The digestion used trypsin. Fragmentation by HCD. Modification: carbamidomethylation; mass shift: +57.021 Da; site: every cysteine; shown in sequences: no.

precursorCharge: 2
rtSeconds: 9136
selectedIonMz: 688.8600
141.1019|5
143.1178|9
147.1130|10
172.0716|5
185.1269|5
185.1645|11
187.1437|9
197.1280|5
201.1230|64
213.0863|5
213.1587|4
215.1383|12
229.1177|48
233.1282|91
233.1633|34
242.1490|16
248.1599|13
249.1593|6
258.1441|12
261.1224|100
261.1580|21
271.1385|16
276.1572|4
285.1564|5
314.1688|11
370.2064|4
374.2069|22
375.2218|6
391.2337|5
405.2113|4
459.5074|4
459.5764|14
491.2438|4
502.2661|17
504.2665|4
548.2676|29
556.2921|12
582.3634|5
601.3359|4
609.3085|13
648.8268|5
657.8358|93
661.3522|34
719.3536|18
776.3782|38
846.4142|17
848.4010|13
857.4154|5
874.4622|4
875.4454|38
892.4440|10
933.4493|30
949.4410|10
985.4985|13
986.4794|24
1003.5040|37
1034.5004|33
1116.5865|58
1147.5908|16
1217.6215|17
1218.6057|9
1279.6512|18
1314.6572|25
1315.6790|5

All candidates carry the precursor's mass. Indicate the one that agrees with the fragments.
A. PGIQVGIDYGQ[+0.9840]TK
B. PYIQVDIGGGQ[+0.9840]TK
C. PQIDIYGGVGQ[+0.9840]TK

Result: B, PYIQVDIGGGQ[+0.9840]TK. A count of matched b and y ions gives 4 for A, 14 for B and 3 for C.

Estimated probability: 0.90
Fragment assignments: 147.1130 = y1 | 172.0716 = int. GGG | 201.1230 = int. DI-CO | 229.1177 = int. DI | 233.1282 = a2 | 242.1490 = int. IQ | 248.1599 = y2 | 261.1224 = b2 | 285.1564 = int. IGGG | 374.2069 = b3 | 405.2113 = int. YIQ | 491.2438 = y5 | 502.2661 = b4 | 548.2676 = y6 | 601.3359 = b5 | 661.3522 = y7 | 776.3782 = y8 | 875.4454 = y9 | 985.4985 = y10-H2O | 986.4794 = y10-NH3 | 1003.5040 = y10 | 1116.5865 = y11 | 1279.6512 = y12